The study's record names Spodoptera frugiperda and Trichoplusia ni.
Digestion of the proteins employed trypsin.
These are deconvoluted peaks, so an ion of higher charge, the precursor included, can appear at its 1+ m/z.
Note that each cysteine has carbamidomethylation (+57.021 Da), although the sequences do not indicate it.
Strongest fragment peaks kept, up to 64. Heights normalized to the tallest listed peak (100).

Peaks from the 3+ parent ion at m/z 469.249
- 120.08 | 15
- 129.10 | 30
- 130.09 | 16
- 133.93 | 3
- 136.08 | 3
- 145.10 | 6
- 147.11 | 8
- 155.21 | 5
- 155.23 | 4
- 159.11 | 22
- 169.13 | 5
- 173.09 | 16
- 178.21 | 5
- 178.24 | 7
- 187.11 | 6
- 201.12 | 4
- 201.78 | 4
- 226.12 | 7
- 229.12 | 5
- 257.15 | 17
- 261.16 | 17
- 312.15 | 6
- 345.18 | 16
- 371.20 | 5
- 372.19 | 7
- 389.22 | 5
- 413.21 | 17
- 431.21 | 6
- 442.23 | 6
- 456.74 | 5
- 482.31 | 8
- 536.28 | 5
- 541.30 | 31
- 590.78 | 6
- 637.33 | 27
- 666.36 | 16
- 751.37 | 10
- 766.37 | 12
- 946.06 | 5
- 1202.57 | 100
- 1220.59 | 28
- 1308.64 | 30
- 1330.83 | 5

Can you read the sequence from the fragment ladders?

Precursor m/z = 469.249, charge = 3+, neutral mass = 1404.725 Da.

y ions: C-terminus first, starting mass water plus a proton (19.018):
y1 147.11: +128.09 = K
y2 261.16: +114.05 = N
y3 389.22: +128.06 = Q
y4 536.28: +147.06 = F
y5 637.33: +101.05 = T
y6 766.37: +129.04 = E
From the final y ion to the full peptide (MH+): 639.36 = residues left unassigned

b series read N-terminus first; origin at a proton (1.007):
b(n) 345.18: +344.17 = residues left unassigned
b(n) 442.23: +97.05 = P
b(n) 541.30: +99.07 = V

The complement of y 766.37 lies 99.07 from b 541.30: V

These singly charged ions give only part of the sequence: (344.17 Da)PVVETFQNK.

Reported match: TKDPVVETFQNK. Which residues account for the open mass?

344.17: TKD, 344.170 by calculation
Peptide mass: 1404.725 Da (calculated).

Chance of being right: 99%
Interpreted peaks: 541.30 b5 | 129.10 y1-H2O | 637.33 y5 | 261.16 y2 | 130.09 y1-NH3 | 173.09 b3++ | 345.18 b3 | 120.08 immonium F | 766.37 y6 | 147.11 y1 | 372.19 y3-NH3 | 442.23 b4 | 312.15 int(DPV) | 536.28 y4 | 389.22 y3 | 371.20 y3-H2O